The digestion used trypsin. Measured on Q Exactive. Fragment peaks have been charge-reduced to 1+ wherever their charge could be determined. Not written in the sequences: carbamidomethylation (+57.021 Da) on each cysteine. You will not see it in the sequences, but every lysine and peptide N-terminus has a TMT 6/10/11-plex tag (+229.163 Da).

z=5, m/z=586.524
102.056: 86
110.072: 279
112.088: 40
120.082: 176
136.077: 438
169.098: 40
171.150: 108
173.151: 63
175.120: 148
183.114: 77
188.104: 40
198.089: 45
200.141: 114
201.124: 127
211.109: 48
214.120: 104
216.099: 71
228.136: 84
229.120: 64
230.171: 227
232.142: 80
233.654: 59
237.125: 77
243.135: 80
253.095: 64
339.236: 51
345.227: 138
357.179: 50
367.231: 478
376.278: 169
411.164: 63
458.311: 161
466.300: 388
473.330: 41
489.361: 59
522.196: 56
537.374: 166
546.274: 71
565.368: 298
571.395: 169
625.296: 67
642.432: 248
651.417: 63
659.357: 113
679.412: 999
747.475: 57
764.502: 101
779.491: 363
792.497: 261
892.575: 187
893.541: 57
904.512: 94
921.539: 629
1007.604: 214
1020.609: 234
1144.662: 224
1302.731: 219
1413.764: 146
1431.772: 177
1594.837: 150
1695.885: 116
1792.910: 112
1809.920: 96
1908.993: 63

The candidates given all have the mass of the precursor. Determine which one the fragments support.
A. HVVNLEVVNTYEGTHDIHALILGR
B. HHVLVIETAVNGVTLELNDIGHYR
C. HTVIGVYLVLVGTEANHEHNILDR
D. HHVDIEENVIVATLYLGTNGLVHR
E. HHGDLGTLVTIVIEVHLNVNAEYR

Answer: A (HVVNLEVVNTYEGTHDIHALILGR). b and y ions with a match: 24 for A, 2 for B, 2 for C, 2 for D and 2 for E.

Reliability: very high
Peak annotations: {"y_1": 175.120, "y_2": 232.142, "y_3": 345.227, "y_4": 458.311, "y_5": 571.395, "y_6": 642.432, "y_7": 779.491, "y_8": 892.575, "y_9": 1007.604, "y_10": 1144.662, "y_12": 1302.731, "y_13": 1431.772, "y_14": 1594.837, "y_15": 1695.885, "y_16": 1809.920, "y_17": 1908.993, "b_1": 367.231, "b_2": 466.300, "b_2^2+": 233.654, "b_3": 565.368, "b_4": 679.412, "b_5": 792.497, "b_6": 921.539, "b_7": 1020.609, "y_13-18": 1413.764, "y_16-17": 1792.910, "b_6-17": 904.512, "a_1": 339.236, "a_3": 537.374, "a_4": 651.417, "a_5": 764.502, "a_6": 893.541, "internal-NT-28": 188.104, "internal-NT-18": 198.089, "internal-NL-28": 200.141, "internal-EV-28": 201.124, "internal-EV-18": 211.109, "internal-VN": 214.120, "internal-NT": 216.099, "internal-NL": 228.136, "internal-EV": 229.120, "internal-LE": 243.135, "internal-HD": 253.095, "internal-NLE": 357.179, "internal-GTHD": 411.164, "imm(E)": 102.056, "imm(H)": 110.072, "imm(R-17)": 112.088, "imm(Y)": 136.077, "cleaved tag": 230.171}